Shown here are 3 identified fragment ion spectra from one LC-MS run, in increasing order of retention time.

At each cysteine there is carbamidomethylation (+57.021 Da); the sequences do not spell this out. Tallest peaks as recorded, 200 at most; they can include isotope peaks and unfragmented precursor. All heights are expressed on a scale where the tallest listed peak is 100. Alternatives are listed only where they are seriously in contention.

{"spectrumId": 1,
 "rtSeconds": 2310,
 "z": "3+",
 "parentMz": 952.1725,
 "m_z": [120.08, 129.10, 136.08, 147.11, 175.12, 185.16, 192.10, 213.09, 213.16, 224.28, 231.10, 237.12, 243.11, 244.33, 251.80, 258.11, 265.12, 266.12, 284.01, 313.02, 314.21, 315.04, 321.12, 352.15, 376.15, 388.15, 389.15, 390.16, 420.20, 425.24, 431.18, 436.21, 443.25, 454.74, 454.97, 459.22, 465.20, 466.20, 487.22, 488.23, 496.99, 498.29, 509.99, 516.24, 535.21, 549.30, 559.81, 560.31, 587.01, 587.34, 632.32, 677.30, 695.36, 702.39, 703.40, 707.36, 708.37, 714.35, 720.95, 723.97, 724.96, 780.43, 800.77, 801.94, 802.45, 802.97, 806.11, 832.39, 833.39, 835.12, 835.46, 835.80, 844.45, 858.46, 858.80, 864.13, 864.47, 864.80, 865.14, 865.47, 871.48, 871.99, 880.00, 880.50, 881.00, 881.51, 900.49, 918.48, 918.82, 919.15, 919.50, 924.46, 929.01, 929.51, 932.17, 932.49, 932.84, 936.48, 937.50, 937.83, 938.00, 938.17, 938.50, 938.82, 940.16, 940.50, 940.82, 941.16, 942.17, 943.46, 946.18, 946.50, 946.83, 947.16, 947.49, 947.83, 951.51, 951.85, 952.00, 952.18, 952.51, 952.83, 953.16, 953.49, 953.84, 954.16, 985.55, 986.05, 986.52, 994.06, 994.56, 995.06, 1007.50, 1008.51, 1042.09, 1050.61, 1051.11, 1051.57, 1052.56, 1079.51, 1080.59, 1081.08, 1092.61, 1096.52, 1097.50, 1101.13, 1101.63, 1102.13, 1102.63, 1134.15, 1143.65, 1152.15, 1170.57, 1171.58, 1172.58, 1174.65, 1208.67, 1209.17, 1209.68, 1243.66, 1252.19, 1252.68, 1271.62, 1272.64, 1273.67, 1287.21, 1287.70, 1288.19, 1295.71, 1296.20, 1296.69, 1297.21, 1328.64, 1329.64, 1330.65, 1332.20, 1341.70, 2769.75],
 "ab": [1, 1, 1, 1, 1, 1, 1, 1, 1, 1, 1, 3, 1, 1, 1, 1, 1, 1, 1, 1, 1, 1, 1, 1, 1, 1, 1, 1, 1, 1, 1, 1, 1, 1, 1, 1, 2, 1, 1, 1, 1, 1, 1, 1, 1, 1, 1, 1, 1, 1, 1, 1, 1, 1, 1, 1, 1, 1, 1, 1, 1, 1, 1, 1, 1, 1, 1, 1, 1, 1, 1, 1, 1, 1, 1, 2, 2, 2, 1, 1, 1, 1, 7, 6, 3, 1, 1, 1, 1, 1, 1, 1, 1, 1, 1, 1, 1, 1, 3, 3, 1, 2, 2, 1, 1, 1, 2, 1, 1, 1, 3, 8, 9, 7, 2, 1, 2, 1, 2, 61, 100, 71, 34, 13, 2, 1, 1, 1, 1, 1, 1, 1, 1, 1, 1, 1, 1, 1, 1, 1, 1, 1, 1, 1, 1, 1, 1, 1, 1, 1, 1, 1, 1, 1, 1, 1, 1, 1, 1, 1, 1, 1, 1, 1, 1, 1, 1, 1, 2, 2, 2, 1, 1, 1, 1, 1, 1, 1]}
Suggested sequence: TYSSNTTLLDAKVWRPLGRPGAHASR
Estimated confidence: 90%
Mods: none
Annotation: 175.12 -> y1 +R, 695.36 -> y7, 454.74 -> y9²⁺ +GR, 559.81 -> y11²⁺ +PL, 780.43 -> y14²⁺ +VWR, 880.00 -> y16²⁺ +AK, 937.50 -> y17²⁺ +D, 994.06 -> y18²⁺ +L, 1050.61 -> y19²⁺ +L, 1101.13 -> y20²⁺ +T, 1208.67 -> y22²⁺ +NT, 1252.19 -> y23²⁺ +S, 835.12 -> y23³⁺, 1295.71 -> y24²⁺ +S, 265.12 -> b2 +TY, 352.15 -> b3 +S, 1096.52 -> b10, 1080.59 -> b19²⁺, 871.48 -> y16-NH3²⁺, 929.01 -> y17-NH3²⁺, 985.55 -> y18-NH3²⁺, 1042.09 -> y19-NH3²⁺, 1092.61 -> y20-NH3²⁺, 1243.66 -> y23-NH3²⁺, 1287.21 -> y24-NH3²⁺, 535.21 -> b5-H2O, 1079.51 -> b10-NH3, 1252.68 -> b23-H2O²⁺, 1332.20 -> b25-NH3²⁺, 237.12 -> a2, 946.18 -> precursor-H2O³⁺, 946.50 -> precursor-NH3³⁺, 952.18 -> precursor³⁺, 390.16 -> internal SSNT, 443.25 -> internal TLLD, 136.08 -> imm Y, 266.12 -> b2 isotope, 560.31 -> y11²⁺ isotope, 871.99 -> y16-NH3²⁺ isotope, 880.50 -> y16²⁺ isotope, 881.00 -> y16²⁺ 2nd isotope, 881.51 -> y16²⁺ 3rd isotope, 929.51 -> y17-NH3²⁺ isotope, 938.00 -> y17²⁺ isotope, 946.83 -> precursor-NH3³⁺ isotope, 947.16 -> precursor-NH3³⁺ 2nd isotope, 947.49 -> precursor-NH3³⁺ 3rd isotope, 952.51 -> precursor³⁺ isotope, 952.83 -> precursor³⁺ 2nd isotope, 953.16 -> precursor³⁺ 3rd isotope, 986.05 -> y18-NH3²⁺ isotope, 994.56 -> y18²⁺ isotope, 995.06 -> y18²⁺ 2nd isotope, 1051.11 -> y19²⁺ isotope, 1101.63 -> y20²⁺ isotope, 1102.13 -> y20²⁺ 2nd isotope, 1102.63 -> y20²⁺ 3rd isotope, 1209.17 -> y22²⁺ isotope, 1209.68 -> y22²⁺ 2nd isotope

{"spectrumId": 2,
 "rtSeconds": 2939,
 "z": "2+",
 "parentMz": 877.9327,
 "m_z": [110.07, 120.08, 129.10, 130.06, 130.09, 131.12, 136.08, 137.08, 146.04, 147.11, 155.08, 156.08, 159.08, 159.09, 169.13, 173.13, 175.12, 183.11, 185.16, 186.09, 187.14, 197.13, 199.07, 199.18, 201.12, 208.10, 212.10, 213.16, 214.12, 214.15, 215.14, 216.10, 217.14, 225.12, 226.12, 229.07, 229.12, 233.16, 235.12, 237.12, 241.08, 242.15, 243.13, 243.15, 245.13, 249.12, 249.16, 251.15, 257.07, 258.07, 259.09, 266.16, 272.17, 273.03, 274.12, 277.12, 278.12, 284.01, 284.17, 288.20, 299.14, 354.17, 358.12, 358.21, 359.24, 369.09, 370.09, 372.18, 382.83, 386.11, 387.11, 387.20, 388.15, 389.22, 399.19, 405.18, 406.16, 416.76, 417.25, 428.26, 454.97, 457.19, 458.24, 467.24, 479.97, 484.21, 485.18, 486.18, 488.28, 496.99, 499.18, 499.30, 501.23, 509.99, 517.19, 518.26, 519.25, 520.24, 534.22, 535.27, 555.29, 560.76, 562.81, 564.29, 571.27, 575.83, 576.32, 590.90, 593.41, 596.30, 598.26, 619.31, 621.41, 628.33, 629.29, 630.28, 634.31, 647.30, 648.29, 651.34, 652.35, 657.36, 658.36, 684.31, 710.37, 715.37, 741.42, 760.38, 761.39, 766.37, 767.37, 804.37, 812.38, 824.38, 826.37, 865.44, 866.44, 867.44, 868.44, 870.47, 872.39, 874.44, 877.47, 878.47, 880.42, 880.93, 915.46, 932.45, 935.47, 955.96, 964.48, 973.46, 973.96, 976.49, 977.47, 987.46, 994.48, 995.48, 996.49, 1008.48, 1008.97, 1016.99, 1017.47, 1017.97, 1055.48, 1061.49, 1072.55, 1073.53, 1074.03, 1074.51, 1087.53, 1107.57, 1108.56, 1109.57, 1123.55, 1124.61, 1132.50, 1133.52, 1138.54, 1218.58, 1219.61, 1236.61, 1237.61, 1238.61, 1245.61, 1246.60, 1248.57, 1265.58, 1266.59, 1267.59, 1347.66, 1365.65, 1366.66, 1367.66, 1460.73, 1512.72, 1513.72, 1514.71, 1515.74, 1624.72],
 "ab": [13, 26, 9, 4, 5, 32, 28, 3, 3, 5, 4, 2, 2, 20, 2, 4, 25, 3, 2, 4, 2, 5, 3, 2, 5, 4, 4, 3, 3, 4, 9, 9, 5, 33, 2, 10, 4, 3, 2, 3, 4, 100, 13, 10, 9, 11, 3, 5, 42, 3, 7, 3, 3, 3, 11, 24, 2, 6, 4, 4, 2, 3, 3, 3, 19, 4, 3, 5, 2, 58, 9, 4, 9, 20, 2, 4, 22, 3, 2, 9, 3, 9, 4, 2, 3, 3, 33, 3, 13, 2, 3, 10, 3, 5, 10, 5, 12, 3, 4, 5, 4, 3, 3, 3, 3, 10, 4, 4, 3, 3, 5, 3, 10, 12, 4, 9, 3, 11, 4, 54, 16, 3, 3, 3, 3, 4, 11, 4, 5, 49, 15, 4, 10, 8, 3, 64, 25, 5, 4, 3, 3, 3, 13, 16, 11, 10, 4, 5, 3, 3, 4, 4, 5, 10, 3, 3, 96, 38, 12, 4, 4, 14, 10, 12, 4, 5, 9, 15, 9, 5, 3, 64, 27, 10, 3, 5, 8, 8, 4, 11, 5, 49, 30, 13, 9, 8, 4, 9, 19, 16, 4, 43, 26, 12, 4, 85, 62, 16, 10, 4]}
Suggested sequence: LQFEELEVDYEAIR picked at isotope +1
Estimated confidence: 90%
Mods: none
Annotation: 175.12 -> y1 +R, 288.20 -> y2 +I, 359.24 -> y3 +A, 488.28 -> y4 +E, 651.34 -> y5 +Y, 766.37 -> y6 +D, 865.44 -> y7 +V, 994.48 -> y8 +E, 1107.57 -> y9 +L, 1236.61 -> y10 +E, 1365.65 -> y11 +E, 1512.72 -> y12 +F, 242.15 -> b2 +LQ, 389.22 -> b3 +F, 518.26 -> b4 +E, 647.30 -> b5 +E, 760.38 -> b6 +L, 1266.59 -> b10, 812.38 -> y13-NH3²⁺, 225.12 -> b2-NH3, 501.23 -> b4-NH3, 629.29 -> b5-H2O, 630.28 -> b5-NH3, 872.39 -> b7-NH3, 1248.57 -> b10-H2O, 214.15 -> a2, 201.12 -> internal EV-CO, 215.14 -> internal EL-CO, 229.12 -> internal EV, 243.13 -> internal EL, 249.12 -> internal FE-CO, 277.12 -> internal FE, 354.17 -> internal EEL-H2O, 372.18 -> internal EEL, 388.15 -> internal FEE-H2O, 405.18 -> internal QFE, 406.16 -> internal FEE, 519.25 -> internal FEEL, 534.22 -> internal QFEE, 120.08 -> imm F, 136.08 -> imm Y, 137.08 -> imm Y isotope, 243.15 -> b2 isotope, 278.12 -> internal FE isotope, 652.35 -> y5 isotope, 761.39 -> b6 isotope, 767.37 -> y6 isotope, 866.44 -> y7 isotope, 995.48 -> y8 isotope, 996.49 -> y8 2nd isotope, 1108.56 -> y9 isotope, 1109.57 -> y9 2nd isotope, 1237.61 -> y10 isotope, 1238.61 -> y10 2nd isotope, 1267.59 -> b10 isotope, 1366.66 -> y11 isotope, 1513.72 -> y12 isotope

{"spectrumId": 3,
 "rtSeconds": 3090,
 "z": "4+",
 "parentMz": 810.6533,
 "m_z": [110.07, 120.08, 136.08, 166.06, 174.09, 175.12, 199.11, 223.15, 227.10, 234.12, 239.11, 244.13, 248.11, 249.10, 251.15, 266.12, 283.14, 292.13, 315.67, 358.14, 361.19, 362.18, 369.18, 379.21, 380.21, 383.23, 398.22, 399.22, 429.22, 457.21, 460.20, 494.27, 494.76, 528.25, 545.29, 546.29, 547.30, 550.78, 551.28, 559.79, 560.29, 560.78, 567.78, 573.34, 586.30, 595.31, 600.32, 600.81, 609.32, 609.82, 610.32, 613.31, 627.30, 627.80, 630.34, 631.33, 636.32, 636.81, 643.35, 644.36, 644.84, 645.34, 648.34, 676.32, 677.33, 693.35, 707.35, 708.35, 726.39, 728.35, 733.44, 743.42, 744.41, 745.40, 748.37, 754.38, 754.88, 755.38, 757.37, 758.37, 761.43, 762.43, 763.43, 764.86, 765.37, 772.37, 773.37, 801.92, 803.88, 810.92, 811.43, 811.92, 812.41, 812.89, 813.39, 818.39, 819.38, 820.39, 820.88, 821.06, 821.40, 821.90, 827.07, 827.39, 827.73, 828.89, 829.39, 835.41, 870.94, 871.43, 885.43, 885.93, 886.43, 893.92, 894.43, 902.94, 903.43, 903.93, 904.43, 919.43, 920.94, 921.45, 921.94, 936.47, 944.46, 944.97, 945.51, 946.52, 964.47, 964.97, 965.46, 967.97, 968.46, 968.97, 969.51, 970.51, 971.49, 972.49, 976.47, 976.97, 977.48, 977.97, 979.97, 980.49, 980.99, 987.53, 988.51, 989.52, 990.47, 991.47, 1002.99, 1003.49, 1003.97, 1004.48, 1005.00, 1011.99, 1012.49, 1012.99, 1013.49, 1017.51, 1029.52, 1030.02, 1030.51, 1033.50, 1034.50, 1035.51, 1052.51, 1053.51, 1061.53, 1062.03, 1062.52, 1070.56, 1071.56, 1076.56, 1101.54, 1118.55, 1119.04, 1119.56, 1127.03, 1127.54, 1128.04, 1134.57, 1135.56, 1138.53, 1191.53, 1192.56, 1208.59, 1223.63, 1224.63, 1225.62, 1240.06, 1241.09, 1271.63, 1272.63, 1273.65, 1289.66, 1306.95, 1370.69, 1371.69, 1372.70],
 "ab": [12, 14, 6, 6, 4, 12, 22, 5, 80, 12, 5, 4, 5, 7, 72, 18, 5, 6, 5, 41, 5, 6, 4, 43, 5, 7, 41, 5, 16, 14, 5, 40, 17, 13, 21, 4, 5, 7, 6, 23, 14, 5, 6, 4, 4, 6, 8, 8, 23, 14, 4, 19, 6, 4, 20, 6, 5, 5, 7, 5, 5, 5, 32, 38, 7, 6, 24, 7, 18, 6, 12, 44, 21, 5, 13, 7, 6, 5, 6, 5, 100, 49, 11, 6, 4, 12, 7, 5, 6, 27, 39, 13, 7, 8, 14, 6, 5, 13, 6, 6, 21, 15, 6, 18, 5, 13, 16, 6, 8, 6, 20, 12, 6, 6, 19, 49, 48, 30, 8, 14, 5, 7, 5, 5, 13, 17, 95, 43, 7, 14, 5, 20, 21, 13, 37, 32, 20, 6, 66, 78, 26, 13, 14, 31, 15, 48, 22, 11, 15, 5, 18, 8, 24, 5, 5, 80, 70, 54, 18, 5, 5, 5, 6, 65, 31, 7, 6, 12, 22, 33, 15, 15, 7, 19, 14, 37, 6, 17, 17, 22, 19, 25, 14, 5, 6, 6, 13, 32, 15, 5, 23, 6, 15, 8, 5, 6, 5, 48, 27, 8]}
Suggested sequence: QHLPATLPEMVAFYQELHTPTQGQTM[+15.9949]VR
Estimated confidence: 99%
Mods: oxidation on M26
Annotation: 175.12 -> y1 +R, 707.35 -> y6, 835.41 -> y7 +Q, 936.47 -> y8 +T, 1033.50 -> y9 +P, 1134.57 -> y10 +T, 567.78 -> y10²⁺, 1271.63 -> y11 +H, 636.32 -> y11²⁺, 757.37 -> y13²⁺ +EL, 821.40 -> y14²⁺ +Q, 902.94 -> y15²⁺ +Y, 976.47 -> y16²⁺ +F, 1011.99 -> y17²⁺ +A, 1061.53 -> y18²⁺ +V, 1127.03 -> y19²⁺ +M, 827.07 -> y21³⁺ +PE, 266.12 -> b2 +QH, 379.21 -> b3 +L, 547.30 -> b5 +PA, 648.34 -> b6 +T, 761.43 -> b7 +L, 987.53 -> b9 +PE, 494.27 -> b9²⁺, 1118.55 -> b10 +M, 559.79 -> b10²⁺, 609.32 -> b11²⁺ +V, 644.84 -> b12²⁺ +A, 1053.51 -> b18²⁺, 643.35 -> y6-CH4SO, 818.39 -> y7-NH3, 919.43 -> y8-NH3, 1070.56 -> y10-CH4SO, 627.30 -> y11-H2O²⁺, 748.37 -> y13-H2O²⁺, 812.41 -> y14-H2O²⁺, 812.89 -> y14-NH3²⁺, 870.94 -> y15-CH4SO²⁺, 893.92 -> y15-H2O²⁺, 894.43 -> y15-NH3²⁺, 944.46 -> y16-CH4SO²⁺, 967.97 -> y16-NH3²⁺, 1002.99 -> y17-H2O²⁺, 1029.52 -> y18-CH4SO²⁺, 1052.51 -> y18-H2O²⁺, 248.11 -> b2-H2O, 249.10 -> b2-NH3, 361.19 -> b3-H2O, 362.18 -> b3-NH3, 630.34 -> b6-H2O, 631.33 -> b6-NH3, 315.67 -> b6-H2O²⁺, 743.42 -> b7-H2O, 744.41 -> b7-NH3, 969.51 -> b9-H2O, 1101.54 -> b10-NH3, 550.78 -> b10-H2O²⁺, 551.28 -> b10-NH3²⁺, 600.32 -> b11-H2O²⁺, 733.44 -> a7, 199.11 -> internal TP, 223.15 -> internal HL-CO, 227.10 -> internal PE, 239.11 -> internal HT, 251.15 -> internal HL, 292.13 -> internal YQ, 358.14 -> internal PEM, 383.23 -> internal LPAT, 457.21 -> internal PEMV, 528.25 -> internal PEMVA, 110.07 -> imm H, 120.08 -> imm F, 136.08 -> imm Y, 380.21 -> b3 isotope, 494.76 -> b9²⁺ isotope, 560.29 -> b10²⁺ isotope, 609.82 -> b11²⁺ isotope, 610.32 -> b11²⁺ 2nd isotope, 627.80 -> y11-H2O²⁺ isotope, 645.34 -> b12²⁺ isotope, 762.43 -> b7 isotope, 763.43 -> b7 2nd isotope, 813.39 -> y14-NH3²⁺ isotope, 819.38 -> y7-NH3 isotope, 821.90 -> y14²⁺ isotope, 903.43 -> y15²⁺ isotope, 903.93 -> y15²⁺ 2nd isotope, 904.43 -> y15²⁺ 3rd isotope, 970.51 -> b9-H2O isotope, 976.97 -> y16²⁺ isotope, 1003.49 -> y17-H2O²⁺ isotope, 1012.49 -> y17²⁺ isotope, 1012.99 -> y17²⁺ 2nd isotope, 1013.49 -> y17²⁺ 3rd isotope, 1030.02 -> y18-CH4SO²⁺ isotope, 1034.50 -> y9 isotope, 1035.51 -> y9 2nd isotope, 1062.03 -> y18²⁺ isotope, 1071.56 -> y10-CH4SO isotope, 1119.56 -> b10 isotope, 1127.54 -> y19²⁺ isotope, 1128.04 -> y19²⁺ 2nd isotope, 1272.63 -> y11 isotope

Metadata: Source species: Homo sapiens. The enzyme used for digestion was trypsin. Spectra were acquired by HCD fragmentation.